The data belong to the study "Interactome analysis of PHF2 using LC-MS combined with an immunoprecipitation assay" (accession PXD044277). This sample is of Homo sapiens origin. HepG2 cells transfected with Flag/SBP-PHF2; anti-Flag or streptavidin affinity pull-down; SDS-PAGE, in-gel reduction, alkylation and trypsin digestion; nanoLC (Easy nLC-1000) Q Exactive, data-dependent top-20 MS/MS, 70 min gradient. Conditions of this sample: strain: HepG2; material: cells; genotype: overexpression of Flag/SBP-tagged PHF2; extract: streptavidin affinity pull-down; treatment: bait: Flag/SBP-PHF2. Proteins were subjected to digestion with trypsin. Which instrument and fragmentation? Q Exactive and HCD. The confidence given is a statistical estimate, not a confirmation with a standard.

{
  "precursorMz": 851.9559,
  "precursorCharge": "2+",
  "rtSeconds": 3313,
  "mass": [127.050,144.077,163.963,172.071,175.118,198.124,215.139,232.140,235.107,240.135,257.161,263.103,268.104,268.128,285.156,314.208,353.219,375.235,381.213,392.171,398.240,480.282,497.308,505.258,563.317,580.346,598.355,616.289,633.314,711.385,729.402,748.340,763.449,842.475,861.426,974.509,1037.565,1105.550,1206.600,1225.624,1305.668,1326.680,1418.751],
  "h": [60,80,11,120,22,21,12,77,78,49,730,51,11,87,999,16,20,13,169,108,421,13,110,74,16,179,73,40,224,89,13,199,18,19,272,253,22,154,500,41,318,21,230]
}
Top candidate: (+57.02)-NLLVTMLIDQLC(+57.02)GR
Estimated probability: 80%
Alternative assignments: another sequence or form 20%
Precursor neutral mass: 1701.897 Da
Marked peaks: 144.077 -> a1, 172.071 -> b1, 175.118 -> y1, 232.140 -> y2, 257.161 -> a2, 268.128 -> b2-NH3, 285.156 -> b2, 314.208 -> internal LVT, 381.213 -> b3-NH3, 392.171 -> y3, 398.240 -> b3, 480.282 -> b4-NH3, 497.308 -> b4, 505.258 -> y4, 580.346 -> b5-H2O, 598.355 -> b5, 616.289 -> y5-NH3, 633.314 -> y5, 711.385 -> b6-H2O, 729.402 -> b6, 748.340 -> y6, 842.475 -> b7, 861.426 -> y7, 974.509 -> y8, 1105.550 -> y9, 1206.600 -> y10, 1305.668 -> y11, 1418.751 -> y12